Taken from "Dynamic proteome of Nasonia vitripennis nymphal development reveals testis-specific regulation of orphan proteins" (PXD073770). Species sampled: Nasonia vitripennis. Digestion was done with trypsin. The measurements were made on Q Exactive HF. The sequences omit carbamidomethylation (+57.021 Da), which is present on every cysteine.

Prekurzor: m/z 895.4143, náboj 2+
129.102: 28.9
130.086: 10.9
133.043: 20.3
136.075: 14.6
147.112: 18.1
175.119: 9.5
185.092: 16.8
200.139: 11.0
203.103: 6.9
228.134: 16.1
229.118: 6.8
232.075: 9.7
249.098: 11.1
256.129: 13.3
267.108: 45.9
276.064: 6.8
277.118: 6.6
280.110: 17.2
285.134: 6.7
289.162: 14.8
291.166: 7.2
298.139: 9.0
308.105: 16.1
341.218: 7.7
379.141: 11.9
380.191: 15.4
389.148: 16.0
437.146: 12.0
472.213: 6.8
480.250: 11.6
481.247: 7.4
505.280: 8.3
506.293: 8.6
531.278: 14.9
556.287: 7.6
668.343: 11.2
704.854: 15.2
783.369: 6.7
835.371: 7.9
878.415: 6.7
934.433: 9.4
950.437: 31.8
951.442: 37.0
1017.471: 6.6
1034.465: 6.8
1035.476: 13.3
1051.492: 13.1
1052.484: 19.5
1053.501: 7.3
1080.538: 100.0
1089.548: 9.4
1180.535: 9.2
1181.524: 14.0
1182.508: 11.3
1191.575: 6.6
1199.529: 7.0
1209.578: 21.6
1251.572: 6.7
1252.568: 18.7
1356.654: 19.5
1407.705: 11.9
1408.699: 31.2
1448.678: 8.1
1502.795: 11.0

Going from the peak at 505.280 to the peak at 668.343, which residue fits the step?
The match is tyrosine (Y): gap 163.063, residue mass 163.063.

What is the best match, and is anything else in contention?
TTACFEPSLDYCVVK
Estimated confidence: secure, 99%
Not ruled out: n/a

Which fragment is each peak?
{"y1-H2O": 129.102, "y1-NH3": 130.086, "imm. C(cam)": 133.043, "imm. Y": 136.075, "y1": 147.112, "b2-H2O": 185.092, "b2": 203.103, "b3-H2O": 256.129, "internal ACF": 379.141, "internal CFE": 437.146, "y4": 505.280, "y5": 668.343, "y6": 783.369, "y9": 1080.538, "y10-H2O": 1191.575, "y10": 1209.578, "y11": 1356.654}

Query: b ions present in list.
b2.

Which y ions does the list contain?
y1, y4, y5, y6, y9, y10 and y11.

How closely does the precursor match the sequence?
That is an error of +4.3 ppm, since the calculated m/z is 895.4104.